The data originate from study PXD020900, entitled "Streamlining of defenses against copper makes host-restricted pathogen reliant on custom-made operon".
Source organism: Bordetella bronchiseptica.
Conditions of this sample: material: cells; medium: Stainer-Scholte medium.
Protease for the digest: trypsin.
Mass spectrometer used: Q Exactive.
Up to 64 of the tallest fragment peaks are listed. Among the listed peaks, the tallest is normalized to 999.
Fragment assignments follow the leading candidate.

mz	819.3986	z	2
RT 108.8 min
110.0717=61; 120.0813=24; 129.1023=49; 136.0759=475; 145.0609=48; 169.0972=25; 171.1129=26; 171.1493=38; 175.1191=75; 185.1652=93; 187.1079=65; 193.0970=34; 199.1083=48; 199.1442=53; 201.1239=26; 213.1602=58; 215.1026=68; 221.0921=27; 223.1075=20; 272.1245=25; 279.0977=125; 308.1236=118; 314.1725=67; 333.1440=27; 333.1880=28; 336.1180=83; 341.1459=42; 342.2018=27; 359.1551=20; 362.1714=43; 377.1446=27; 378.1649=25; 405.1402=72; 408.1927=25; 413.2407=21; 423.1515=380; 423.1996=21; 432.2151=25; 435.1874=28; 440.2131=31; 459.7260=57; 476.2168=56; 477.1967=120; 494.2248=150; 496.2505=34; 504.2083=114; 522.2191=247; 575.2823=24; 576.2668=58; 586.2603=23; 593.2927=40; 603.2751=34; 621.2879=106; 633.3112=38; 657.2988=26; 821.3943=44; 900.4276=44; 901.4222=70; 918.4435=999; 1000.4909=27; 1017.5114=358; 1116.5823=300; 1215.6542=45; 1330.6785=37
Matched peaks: 175.12: y1; 333.19: y3; 496.25: y4; 633.31: y5; 821.39: y7; 918.44: y8; 459.73: y8²⁺; 1017.51: y9; 1116.58: y10; 1215.65: y11; 1330.68: y12; 145.06: b2; 308.12: b3; 423.15: b4; 522.22: b5; 621.29: b6; 900.43: y8-H2O; 901.42: y8-NH3; 1000.49: y9-NH3; 405.14: b4-H2O; 504.21: b5-H2O; 603.28: b6-H2O; 494.22: a5; 593.29: a6; 171.15: VV-CO internal; 187.11: DV-CO internal; 193.10: GY-CO internal; 199.14: VV internal; 215.10: DV internal; 221.09: GY internal; 279.10: YD internal; 314.17: DVV internal; 336.12: GYD internal; 378.16: YDV internal; 413.24: DVVV internal; 423.20: PSTH internal; 435.19: GYDV internal; 586.26: PSTHY internal; 657.30: PSTHYA internal; 110.07: imm. H; 136.08: imm. Y
Leading candidate: SGYDVVVPSTHYASR, 0.99
Formula: C72H108N20O24
Calculated mass: 1636.7845 Da
Bonds covered: 11 of 14
Protein: Putrescine-binding periplasmic protein (L490_3270, A0ABR4RJ87)
Protein's organism: Bordetella bronchiseptica
Order not shown by the fragments: S1-G2, S9-T10, A13-S14